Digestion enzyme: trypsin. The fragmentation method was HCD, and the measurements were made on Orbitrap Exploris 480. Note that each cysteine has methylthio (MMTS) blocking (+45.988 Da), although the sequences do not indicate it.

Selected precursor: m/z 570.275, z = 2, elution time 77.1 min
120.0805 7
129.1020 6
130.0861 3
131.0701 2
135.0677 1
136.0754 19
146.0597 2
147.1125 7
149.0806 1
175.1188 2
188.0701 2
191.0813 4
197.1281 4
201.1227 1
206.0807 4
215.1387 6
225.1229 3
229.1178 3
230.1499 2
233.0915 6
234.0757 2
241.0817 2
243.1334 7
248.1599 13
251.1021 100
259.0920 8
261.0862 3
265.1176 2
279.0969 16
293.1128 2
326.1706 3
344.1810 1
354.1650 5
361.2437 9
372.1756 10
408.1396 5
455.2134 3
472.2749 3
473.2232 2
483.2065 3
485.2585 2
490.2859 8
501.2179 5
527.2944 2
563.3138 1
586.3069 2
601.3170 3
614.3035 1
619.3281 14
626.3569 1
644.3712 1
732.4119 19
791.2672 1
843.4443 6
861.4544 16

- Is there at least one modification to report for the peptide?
  No modification to report.

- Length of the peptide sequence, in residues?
  Peptide length = 9 residues.

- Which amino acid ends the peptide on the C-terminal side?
  Lysine (K).

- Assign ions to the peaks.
  251.1021: a2, 136.0754: imm(Y), 732.4119: y6, 279.0969: b2, 861.4544: y7, 619.3281: y5, 248.1599: y2, 372.1756: internal EIE, 361.2437: y3, 259.0920: internal EE, 490.2859: y4, 147.1125: y1, 243.1334: internal EI, 215.1387: internal LT, 843.4443: y7-H2O, 129.1020: y1-H2O, 408.1396: b3, 354.1650: internal EIE-H2O, 501.2179: internal EIEE, 197.1281: internal LT-H2O, 601.3170: y5-H2O, 261.0862: b2-H2O, 225.1229: internal EI-H2O, 130.0861: y1-NH3, 326.1706: internal ELT-H2O, 472.2749: y4-H2O, 241.0817: internal EE-H2O, 293.1128: internal YE, 473.2232: internal EELT, 265.1176: internal YE-CO, 230.1499: y2-H2O, 485.2585: internal IEEL, 344.1810: internal ELT

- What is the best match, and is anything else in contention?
  DYEIEELTK - very strong, 99%

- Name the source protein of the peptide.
  aspartate-semialdehyde dehydrogenase (AXG93_369s1070, A0A176VTS1), residues 209 to 217 (other genes whose proteins hold it: 1).

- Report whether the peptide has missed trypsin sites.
  No missed cleavages.

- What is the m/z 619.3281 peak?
  The identity of the m/z 619.3281 peak is y5: the last 5 residues (EELTK), charge 1+.

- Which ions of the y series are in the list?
  y1, y2, y3, y4, y5, y6 and y7.